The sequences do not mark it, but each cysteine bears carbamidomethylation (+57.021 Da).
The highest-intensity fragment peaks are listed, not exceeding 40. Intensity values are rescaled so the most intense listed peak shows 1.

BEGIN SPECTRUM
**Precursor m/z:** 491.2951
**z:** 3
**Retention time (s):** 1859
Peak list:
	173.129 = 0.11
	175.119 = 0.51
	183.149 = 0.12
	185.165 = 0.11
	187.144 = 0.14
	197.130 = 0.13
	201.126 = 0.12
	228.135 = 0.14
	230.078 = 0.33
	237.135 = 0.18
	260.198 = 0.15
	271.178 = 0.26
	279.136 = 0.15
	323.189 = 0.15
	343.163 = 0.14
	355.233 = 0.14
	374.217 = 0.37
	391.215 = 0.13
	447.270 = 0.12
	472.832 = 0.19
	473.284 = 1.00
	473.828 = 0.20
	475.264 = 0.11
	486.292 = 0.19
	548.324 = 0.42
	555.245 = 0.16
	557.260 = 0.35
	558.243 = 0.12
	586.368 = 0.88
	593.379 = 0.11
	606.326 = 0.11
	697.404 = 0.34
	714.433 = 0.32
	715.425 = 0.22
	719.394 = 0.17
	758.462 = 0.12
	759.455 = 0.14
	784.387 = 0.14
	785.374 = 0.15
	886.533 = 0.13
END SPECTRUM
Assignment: LPHVTPLQIVQAR
Certainty: almost certain, 99%
Could also be: none
Chemical formula: C67H114N20O17
Monoisotopic mass: 1470.8671 Da
Precursor mass error: -2.5 ppm
Matched intensity: 56%
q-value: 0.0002
Peak annotations:
ion	m/z
int VT-CO	173.13
y1	175.12
a2	183.15
int VT	201.13
int VQ	228.14
int HV	237.14
b6++	323.19
int LQI	355.23
y3	374.22
b4	447.27
y4	473.28
b5	548.32
y5	586.37
y6-NH3	697.40
y6	714.43
b7	758.46

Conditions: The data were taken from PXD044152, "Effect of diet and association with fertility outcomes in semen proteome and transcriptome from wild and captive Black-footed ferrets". The sample was taken from Mustela nigripes. Semen from wild and captive black-footed ferrets kept on different diets (wild prairie dog diet, control horsemeat diet, vitamin E supplemented diet, carcass diet) was profiled by proteomics and transcriptomics to explore links between diet, captivity and fertility. For proteomics, semen from animals of the same diet group was pooled because protein amounts were small. Semen pellets lysed in RIPA buffer with protease/phosphatase inhibitors; S-Trap tryptic digestion; C18 nanoLC (60 min) on Orbitrap Exploris 480, data-dependent top-30 HCD acquisition; label-free quantification with MSFragger/IonQuant. Sample conditions: material: semen (pooled by diet group); method: C18 nanoLC 60 min, Orbitrap Exploris 480, data-dependent acquisition. Peptides were produced with trypsin as the protease.